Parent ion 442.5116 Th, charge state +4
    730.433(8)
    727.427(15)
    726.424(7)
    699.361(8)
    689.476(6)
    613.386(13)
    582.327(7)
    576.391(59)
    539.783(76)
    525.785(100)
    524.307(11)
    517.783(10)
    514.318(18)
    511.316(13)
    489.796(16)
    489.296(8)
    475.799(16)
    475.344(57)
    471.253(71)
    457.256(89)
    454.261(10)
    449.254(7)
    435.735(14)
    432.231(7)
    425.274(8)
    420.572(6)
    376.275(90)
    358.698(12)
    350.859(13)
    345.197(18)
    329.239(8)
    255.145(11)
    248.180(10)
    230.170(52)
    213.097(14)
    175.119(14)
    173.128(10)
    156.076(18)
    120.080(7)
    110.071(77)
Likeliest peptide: (+229.16)-DSQRPGAHLTVK(+229.16)
Match probability: 0.99
Monoisotopic mass: 1766.0205 Da
Error: -1.8 ppm
Matched intensity: 54%
Bonds covered: 9 of 11
Measured neutral mass: 1766.017 Da
Stretches of unproven order: Q3-R4, P5-G6
Annotated peaks: 110.071 (immonium H), 230.170 (tag ion), 345.197 (b1), 358.698 (b4 2+), 376.275 (y1), 432.231 (b2), 435.735 (b6 2+), 471.253 (b7 2+), 475.344 (y2), 539.783 (b8 2+), 576.391 (y3), 689.476 (y4), 699.361 (b4-NH3)

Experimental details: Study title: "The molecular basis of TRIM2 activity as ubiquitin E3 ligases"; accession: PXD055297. The study covers Homo sapiens and Mus musculus. Sample details: method: TMT isobaric labelling, high pH reversed-phase fractionation, nanoLC-MS/MS DDA; fraction: fraction 11. Proteolysis was carried out with trypsin. Precursor fragmentation: HCD.